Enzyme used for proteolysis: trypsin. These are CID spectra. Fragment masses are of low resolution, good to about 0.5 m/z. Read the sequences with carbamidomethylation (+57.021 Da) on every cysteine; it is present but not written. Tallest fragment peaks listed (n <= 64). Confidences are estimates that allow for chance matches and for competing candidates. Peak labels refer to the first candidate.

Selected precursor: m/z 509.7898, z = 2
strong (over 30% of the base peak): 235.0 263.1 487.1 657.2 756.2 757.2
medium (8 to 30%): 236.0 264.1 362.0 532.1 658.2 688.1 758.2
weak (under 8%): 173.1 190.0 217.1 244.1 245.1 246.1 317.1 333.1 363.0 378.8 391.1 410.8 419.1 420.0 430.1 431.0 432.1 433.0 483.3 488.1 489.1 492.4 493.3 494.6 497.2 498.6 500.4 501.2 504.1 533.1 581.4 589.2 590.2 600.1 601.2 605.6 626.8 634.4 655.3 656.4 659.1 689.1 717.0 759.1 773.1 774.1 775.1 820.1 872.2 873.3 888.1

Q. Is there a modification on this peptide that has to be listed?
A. No, there is none to report.

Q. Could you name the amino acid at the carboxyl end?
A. It is lysine (K).

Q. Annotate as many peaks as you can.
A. 333.1 (y2 +WK), 430.1 (y3 +P), 487.1 (y4 +G), 657.2 (y6 +GI), 756.2 (y7 +V), 378.8 (y7 2+), 263.1 (b2 +YV), 362.0 (b3 +V), 419.1 (b4 +G), 532.1 (b5 +I), 589.2 (b6 +G), 872.2 (b8 +PW), 235.0 (a2), 363.0 (b3 iso1), 420.0 (b4 iso1), 431.0 (y3 iso1), 488.1 (y4 iso1), 533.1 (b5 iso1), 590.2 (b6 iso1), 658.2 (y6 iso1), 757.2 (y7 iso1), 873.3 (b8 iso1)

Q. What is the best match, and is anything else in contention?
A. YVVGIGPWK
Reliability: high, 99%

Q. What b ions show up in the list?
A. b2, b3, b4, b5, b6 and b8.

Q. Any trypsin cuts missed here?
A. Missed cleavages: none.

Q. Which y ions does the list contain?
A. y2, y3, y4, y6 and y7.

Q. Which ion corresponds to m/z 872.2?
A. You are looking at b8 at m/z 872.2, which corresponds to the first 8 residues (YVVGIGPW), charge 1+.